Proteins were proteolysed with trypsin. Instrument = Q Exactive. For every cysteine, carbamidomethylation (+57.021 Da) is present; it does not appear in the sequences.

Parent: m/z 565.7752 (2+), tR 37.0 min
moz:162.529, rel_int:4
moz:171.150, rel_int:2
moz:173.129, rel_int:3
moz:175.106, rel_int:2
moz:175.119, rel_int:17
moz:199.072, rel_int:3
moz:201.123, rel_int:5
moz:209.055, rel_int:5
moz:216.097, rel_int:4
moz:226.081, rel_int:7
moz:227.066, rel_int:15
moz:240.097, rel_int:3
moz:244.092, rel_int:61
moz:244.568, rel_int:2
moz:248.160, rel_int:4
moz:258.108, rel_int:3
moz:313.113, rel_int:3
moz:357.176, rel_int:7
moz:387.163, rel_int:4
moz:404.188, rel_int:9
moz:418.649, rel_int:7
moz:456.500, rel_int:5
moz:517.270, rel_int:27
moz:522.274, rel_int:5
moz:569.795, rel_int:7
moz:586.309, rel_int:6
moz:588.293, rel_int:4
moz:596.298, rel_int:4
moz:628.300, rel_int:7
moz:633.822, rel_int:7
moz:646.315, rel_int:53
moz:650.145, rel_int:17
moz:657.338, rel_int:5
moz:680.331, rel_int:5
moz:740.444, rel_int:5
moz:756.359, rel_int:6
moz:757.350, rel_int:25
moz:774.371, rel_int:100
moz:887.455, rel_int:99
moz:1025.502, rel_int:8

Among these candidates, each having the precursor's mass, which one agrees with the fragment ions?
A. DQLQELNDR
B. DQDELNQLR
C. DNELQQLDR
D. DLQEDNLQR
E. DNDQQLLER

Option A, DQLQELNDR. b and y ions matched to peaks: 8 for A, 3 for B, 1 for C, 3 for D and 1 for E.

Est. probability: 99%
Peak assignments: y6 at 774.371; y7 at 887.455; b2 at 244.092; y5 at 646.315; y4 at 517.270; y6-NH3 at 757.350; y1 at 175.119; b2-NH3 at 227.066; y3 at 404.188; y5-H2O at 628.300; b2-H2O at 226.081; b3 at 357.176; y6-H2O at 756.359; y3-NH3 at 387.163; a2 at 216.097; internal-QE at 258.108; internal-QE-H2O at 240.097